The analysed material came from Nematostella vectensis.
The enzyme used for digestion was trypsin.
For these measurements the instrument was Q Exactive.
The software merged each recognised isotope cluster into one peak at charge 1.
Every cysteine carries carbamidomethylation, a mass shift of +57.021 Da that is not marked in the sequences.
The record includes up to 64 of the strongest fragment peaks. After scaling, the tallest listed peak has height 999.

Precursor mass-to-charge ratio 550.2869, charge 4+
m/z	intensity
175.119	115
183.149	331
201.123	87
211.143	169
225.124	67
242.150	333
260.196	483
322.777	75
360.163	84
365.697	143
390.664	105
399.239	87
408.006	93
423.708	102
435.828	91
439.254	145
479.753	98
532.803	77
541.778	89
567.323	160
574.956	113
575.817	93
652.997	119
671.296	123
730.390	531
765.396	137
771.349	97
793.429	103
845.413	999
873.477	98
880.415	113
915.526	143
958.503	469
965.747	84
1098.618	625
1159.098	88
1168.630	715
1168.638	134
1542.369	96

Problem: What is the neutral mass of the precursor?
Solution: Take the m/z, subtract 1.00728, multiply what remains by 4, and you get 2197.118 Da.

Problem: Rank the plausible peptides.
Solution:
1) LQAYHSQTTPLIDYYTKR (prob. 99%)

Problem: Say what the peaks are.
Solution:
ion	m/z
y1	175.119
y4	567.323
y5	730.390
y5^2	365.697
y6	845.413
y7	958.503
y7^2	479.753
y9	1168.638
y14^3	574.956
y16^3	652.997
b2	242.150
y9-H2O^2	575.817
b2-NH3	225.124
PL-CO internal	183.149
PL internal	211.143
PLID internal	439.254

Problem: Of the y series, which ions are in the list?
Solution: y1, y4, y5, y6, y7, y9, y14 and y16.

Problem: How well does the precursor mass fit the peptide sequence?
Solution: Expected m/z 550.2865; deviation +0.8 ppm.

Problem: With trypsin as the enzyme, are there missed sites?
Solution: 1 altogether: after K17.

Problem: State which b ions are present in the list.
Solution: b2.